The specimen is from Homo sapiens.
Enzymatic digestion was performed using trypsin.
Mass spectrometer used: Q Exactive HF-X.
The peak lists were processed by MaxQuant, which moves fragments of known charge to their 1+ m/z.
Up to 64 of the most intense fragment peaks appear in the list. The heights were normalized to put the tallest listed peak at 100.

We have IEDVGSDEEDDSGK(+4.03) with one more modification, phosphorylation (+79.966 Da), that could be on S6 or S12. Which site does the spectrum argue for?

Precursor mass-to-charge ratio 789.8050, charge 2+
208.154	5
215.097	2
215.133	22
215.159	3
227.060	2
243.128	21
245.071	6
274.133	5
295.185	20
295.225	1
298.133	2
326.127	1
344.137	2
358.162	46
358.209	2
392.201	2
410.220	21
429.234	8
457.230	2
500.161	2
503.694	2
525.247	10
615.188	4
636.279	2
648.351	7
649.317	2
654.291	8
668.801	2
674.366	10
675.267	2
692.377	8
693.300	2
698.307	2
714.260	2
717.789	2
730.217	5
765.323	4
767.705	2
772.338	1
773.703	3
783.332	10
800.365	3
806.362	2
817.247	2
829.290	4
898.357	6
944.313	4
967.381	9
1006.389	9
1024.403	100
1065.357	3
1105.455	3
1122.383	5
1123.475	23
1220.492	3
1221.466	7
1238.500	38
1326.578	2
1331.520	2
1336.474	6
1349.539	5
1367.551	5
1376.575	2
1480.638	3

So it is S6: IEDVGS(+79.97)DEEDDSGK(+4.03). Checked against y4 at 410.220, y5 at 525.247 and y7 at 783.332: S6 fits, no fit for S12.

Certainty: 0.99
Fragment assignments: 410.220 y4, 525.247 y5, 654.291 y6, 783.332 y7, 898.357 y8, 1065.357 y9, 1122.383 y10, 1336.474 y12, 358.162 b3, 457.230 b4, 636.279 y6-H2O, 765.323 y7-H2O, 967.381 y9-H3PO4, 1024.403 y10-H3PO4, 1123.475 y11-H3PO4, 1238.500 y12-H3PO4, 1367.551 y13-H3PO4, 698.307 b7-H3PO4, 429.234 a4